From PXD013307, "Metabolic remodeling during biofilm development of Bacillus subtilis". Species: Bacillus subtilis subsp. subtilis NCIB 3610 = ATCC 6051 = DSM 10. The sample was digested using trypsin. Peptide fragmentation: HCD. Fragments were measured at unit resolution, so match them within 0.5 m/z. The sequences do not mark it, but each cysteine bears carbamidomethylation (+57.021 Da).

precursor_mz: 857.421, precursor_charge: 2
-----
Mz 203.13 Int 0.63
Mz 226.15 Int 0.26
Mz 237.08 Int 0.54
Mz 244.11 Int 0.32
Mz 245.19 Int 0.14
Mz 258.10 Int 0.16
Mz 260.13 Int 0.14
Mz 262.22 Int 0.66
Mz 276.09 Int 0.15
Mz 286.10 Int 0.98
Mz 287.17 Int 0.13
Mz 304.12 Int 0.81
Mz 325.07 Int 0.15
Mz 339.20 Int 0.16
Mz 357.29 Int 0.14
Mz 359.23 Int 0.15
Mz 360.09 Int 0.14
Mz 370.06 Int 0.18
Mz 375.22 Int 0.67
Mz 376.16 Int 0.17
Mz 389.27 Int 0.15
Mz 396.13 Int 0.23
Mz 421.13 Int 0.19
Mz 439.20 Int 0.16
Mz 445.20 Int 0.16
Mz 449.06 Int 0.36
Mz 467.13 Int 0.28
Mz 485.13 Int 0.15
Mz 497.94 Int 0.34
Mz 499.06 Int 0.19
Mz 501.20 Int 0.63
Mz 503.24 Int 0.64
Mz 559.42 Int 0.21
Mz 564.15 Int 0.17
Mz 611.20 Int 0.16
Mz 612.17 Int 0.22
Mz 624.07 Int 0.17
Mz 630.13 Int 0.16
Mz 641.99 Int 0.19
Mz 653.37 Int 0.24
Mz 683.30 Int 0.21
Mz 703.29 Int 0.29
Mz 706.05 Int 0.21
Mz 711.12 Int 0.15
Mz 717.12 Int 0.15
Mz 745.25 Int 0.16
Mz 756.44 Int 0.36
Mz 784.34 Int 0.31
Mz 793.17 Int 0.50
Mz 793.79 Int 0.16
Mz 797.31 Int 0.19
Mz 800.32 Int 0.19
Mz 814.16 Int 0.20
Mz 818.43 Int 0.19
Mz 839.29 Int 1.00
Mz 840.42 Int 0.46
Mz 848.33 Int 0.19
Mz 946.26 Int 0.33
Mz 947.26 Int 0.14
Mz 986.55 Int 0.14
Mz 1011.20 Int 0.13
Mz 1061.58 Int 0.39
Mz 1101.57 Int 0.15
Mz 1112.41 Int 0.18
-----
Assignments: 262.22 y2; 375.22 y3; 503.24 y4; 703.29 y6; 818.43 y7; 946.26 y8; 1061.58 y9; 706.05 y11 2+; 756.44 y12 2+; 814.16 y13 2+; 203.13 b2; 304.12 b3; 467.13 b4; 653.37 b5; 1112.41 b9; 784.34 b13 2+; 357.29 y3-H2O; 286.10 b3-H2O; 276.09 a3; 439.20 a4; 449.06 b4-H2O or b7 2+; 848.33 precursor-H2O 2+; 376.16 y3 isotope; 947.26 y8 isotope
Match: SDTYWDKDTVKLDK
Posterior probability: 99%
PTMs: none
Bond coverage: 13 of 13
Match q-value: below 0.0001
Organism: Bacillus subtilis